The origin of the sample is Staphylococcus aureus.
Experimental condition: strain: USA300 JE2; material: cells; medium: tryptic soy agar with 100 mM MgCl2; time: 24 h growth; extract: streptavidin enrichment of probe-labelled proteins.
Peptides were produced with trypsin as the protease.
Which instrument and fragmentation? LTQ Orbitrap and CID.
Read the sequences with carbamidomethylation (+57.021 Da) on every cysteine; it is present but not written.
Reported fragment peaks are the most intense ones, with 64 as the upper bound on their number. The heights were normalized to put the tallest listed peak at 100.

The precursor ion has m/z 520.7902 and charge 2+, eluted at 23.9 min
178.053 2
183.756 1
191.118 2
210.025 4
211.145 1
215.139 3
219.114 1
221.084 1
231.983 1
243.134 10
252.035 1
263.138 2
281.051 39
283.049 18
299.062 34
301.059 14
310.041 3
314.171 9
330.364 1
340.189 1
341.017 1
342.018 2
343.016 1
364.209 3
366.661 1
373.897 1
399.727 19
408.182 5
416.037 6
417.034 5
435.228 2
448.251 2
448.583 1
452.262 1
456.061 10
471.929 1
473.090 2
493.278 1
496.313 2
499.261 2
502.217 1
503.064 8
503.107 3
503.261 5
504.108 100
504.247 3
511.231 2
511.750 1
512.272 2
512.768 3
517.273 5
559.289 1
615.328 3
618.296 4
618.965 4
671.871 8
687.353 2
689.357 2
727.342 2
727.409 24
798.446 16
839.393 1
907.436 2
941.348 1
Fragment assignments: y5 (517.27), y7 (727.41), y7^2 (364.21), y8 (798.45), y8^2 (399.73), b2 (243.13), b3 (314.17), y5-H2O (499.26), a2 (215.14), prec-NH3^2 (512.27)
Best match: IEAPIPGTSR - 90%
Molecular formula: C45H77N13O15
Theoretical neutral mass: 1039.5662 Da
Bond coverage: 3 of 9
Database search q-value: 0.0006
Measured neutral mass: 1039.566 Da